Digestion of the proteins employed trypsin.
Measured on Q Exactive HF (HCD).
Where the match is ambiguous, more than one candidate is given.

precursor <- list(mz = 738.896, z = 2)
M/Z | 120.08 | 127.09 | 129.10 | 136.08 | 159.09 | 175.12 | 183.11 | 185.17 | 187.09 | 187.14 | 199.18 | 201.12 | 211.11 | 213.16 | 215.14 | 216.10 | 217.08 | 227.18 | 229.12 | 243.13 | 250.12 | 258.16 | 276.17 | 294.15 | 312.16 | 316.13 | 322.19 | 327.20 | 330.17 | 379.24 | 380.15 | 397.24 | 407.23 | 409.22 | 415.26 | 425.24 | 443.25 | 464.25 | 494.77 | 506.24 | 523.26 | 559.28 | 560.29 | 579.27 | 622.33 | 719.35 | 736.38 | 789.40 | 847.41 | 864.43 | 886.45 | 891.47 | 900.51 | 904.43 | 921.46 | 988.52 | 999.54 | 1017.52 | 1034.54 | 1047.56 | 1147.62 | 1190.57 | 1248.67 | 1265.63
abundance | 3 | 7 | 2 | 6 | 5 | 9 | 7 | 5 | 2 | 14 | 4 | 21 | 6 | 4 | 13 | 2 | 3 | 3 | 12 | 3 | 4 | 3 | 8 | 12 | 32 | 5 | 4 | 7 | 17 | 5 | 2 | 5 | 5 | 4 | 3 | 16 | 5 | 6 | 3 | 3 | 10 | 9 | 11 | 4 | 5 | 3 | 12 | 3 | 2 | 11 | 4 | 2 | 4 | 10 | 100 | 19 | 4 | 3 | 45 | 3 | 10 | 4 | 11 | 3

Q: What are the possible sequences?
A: EVTLLGQNVNSFR, 99%

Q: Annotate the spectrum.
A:
y_8+	921.46
y_9+	1034.54
b_3-H2O+	312.16
a_2+	201.12
b_3+	330.17
b_4-H2O+	425.24
int. TL-CO	187.14
int. TL	215.14
y_6+	736.38
b_2+	229.12
y_7+	864.43
y_11+	1248.67
y_10+	1147.62
y_4+	523.26
y_8-NH3+	904.43
y_1+	175.12
b_2-H2O+	211.11
y_5+	622.33
b_4+	443.25
y_3+	409.22
int. LL-CO	199.18
y_2+	322.19
y_9-NH3+	1017.52
a_4+	415.26
y_4-NH3+	506.24
int. LL	227.18
imm(F)	120.08
y_6-NH3+	719.35
y_7-NH3+	847.41
Another precursor seems to contribute: LVNYPGFNISTPR (2+, m/z 739.40): b_2+ 213.16, b_3+ 327.20, y_8+ 891.47, y_9+ 988.52, y_11+ 1265.63